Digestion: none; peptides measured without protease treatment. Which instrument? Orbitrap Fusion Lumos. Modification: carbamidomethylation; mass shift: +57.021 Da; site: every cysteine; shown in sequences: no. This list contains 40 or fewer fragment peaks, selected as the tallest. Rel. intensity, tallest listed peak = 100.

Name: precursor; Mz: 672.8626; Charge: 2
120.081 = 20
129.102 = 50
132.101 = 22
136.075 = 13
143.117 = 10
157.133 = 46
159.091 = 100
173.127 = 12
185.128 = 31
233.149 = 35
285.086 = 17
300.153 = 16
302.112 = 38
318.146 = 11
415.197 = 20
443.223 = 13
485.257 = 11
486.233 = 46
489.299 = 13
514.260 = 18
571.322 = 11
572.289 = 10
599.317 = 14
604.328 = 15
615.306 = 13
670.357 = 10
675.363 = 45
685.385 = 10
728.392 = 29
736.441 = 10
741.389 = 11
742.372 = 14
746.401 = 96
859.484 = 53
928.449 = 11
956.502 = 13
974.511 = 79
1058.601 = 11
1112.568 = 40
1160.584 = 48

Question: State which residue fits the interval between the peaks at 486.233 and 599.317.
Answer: Peak-to-peak difference 113.084; matches leucine or isoleucine (L/I), residue mass 113.084.

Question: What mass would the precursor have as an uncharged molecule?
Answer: (m/z − 1.00728) × 2 = 1343.711 Da.

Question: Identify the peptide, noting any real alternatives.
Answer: ALWDLAADKQTL, probability 0.99

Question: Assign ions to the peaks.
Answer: 132.101 y1, 157.133 a2, 159.091 immonium W, 185.128 b2, 233.149 y2, 300.153 DLA internal, 302.112 WD internal, 415.197 LWD internal, 443.223 ADKQ internal, 486.233 b4, 489.299 y4, 571.322 a5, 572.289 y10-NH3++, 599.317 b5, 604.328 y5, 670.357 b6, 675.363 y6, 728.392 y7-H2O, 741.389 b7, 746.401 y7, 859.484 y8, 956.502 y9-H2O, 974.511 y9, 1112.568 b10, 1160.584 y10

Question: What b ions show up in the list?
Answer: b2, b4, b5, b6, b7 and b10.